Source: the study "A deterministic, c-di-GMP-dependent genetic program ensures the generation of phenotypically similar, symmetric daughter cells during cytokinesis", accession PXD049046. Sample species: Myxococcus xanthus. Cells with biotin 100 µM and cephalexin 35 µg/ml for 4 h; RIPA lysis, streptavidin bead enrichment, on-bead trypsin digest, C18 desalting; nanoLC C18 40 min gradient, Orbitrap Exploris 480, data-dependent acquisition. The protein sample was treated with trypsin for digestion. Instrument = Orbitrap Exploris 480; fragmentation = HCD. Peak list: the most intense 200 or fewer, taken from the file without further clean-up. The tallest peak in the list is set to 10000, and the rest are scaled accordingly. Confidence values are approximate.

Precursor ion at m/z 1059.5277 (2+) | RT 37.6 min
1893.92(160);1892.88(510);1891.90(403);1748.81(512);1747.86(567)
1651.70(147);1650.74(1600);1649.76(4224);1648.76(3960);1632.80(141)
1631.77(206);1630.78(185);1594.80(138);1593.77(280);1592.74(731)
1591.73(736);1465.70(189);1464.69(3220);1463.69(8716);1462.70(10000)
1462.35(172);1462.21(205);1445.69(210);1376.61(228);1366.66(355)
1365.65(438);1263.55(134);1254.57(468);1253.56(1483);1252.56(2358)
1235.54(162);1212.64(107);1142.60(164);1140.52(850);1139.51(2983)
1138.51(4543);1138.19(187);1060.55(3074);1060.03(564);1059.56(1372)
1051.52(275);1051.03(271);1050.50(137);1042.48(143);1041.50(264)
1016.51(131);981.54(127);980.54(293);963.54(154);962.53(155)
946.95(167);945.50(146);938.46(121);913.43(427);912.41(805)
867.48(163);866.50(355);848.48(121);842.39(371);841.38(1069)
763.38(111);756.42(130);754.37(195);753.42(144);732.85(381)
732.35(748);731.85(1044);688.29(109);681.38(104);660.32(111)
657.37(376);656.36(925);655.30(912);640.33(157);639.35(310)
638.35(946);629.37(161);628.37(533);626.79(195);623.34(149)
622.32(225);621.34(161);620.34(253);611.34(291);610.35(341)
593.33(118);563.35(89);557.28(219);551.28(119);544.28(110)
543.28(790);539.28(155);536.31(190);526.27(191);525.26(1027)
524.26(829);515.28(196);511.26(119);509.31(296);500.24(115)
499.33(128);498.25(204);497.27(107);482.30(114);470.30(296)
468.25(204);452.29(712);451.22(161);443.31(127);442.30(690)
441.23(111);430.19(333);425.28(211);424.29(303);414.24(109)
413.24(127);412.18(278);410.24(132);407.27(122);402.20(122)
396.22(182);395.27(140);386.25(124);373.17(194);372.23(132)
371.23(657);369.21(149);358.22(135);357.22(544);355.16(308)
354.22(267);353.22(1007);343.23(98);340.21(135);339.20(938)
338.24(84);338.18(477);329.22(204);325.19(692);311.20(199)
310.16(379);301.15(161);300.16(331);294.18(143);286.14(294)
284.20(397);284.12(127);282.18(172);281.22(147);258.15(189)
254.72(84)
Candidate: LLGSVGEPINPEAWMWYR
Confidence: 0.99
PTMs: none
Calculated monoisotopic mass: 2117.0404 Da
Precursor mass error: +0.2 ppm
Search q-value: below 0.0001
Precursor neutral mass: 2117.041 Da
Assignments:
258.15	int. LGS
284.12	int. GEP
284.20	b3
286.14	int. VGE
301.15	int. GSVG
325.19	int. PIN
338.18	y2
353.22	b4-H2O
354.22	b4-H2O 13C
371.23	b4
372.23	b4 13C
373.17	int. SVGE
412.18	int. NPEA
442.30	a5
443.31	a5 13C
452.29	b5-H2O
470.30	b5
509.31	b6-H2O
524.26	y3
622.32	int. PINPEA
626.79	y9^2
628.37	a7
629.37	a7 13C
638.35	b7-H2O
639.35	b7-H2O 13C
655.30	y4
656.36	b7
657.37	b7 13C
731.85	y11^2
732.35	y11^2 13C
732.85	y11^2 13C2
753.42	b8
841.38	y5
842.39	y5 13C
848.48	b9-H2O
866.50	b9
912.41	y6
962.53	b10-H2O
963.54	b10-H2O 13C
980.54	b10
981.54	b10 13C
1051.03	prec-NH3^2
1051.52	prec-NH3^2 13C
1138.51	y8
1139.51	y8 13C
1140.52	y8 13C2
1235.54	y9-NH3
1252.56	y9
1253.56	y9 13C
1254.57	y9 13C2
1365.65	y10
1366.66	y10 13C
1445.69	y11-NH3
1462.70	y11
1463.69	y11 13C
1464.69	y11 13C2
1465.70	y11 13C3
1591.73	y12
1592.74	y12 13C
1594.80	b15
1648.76	y13
1649.76	y13 13C
1747.86	y14
1891.90	y16